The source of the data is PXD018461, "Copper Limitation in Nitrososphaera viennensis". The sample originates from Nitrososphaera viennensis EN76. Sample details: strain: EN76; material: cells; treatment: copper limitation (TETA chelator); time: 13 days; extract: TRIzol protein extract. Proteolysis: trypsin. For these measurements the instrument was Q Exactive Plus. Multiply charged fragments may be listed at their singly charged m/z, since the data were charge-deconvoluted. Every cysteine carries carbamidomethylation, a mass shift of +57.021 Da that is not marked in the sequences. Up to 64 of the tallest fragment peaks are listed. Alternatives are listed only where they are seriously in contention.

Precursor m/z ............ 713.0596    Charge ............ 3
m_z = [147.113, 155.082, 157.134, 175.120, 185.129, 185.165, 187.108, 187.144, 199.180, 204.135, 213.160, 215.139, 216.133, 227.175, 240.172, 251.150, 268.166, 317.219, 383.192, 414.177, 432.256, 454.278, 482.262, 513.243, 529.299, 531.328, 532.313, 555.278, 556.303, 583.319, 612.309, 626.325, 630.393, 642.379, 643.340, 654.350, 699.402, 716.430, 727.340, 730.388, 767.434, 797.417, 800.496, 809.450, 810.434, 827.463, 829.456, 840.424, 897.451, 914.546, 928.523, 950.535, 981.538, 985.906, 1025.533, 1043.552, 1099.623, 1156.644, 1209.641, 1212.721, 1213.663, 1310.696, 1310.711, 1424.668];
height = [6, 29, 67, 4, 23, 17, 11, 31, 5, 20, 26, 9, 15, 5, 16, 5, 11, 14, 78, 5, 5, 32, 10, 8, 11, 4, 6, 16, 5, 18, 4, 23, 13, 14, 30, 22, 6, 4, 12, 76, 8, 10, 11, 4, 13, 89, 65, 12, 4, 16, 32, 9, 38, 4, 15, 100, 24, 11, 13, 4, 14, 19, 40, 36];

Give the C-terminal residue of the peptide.
Lysine (K)

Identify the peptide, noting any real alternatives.
AISKELGQPGIDVVFEHIGK, probability 0.99

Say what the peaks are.
147.113  y1
155.082  PG internal
157.134  a2
185.129  b2
187.108  y2-NH3
204.135  y2
216.133  SK internal
251.150  HI internal
268.166  PGI internal
317.219  y3
383.192  PGID internal
414.177  FEH internal
454.278  y4
482.262  b10-H2O(2+)
513.243  VFEH internal
529.299  b5
583.319  y5
642.379  b6
699.402  b7
730.388  y6
809.450  b8-H2O
810.434  b8-NH3
827.463  b8
829.456  y7
928.523  y8
981.538  b10
1025.533  y9-H2O
1043.552  y9
1156.644  y10
1209.641  b12
1213.663  y11
1310.711  y12

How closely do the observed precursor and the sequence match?
The deviation from the calculated m/z of 713.0599 is -0.4 ppm.

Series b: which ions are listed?
b2, b5, b6, b7, b8, b10 and b12.

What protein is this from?
Putative NAD-dependent alcohol dehydrogenase (adh4, A0A060HUC6), residues 233 to 252.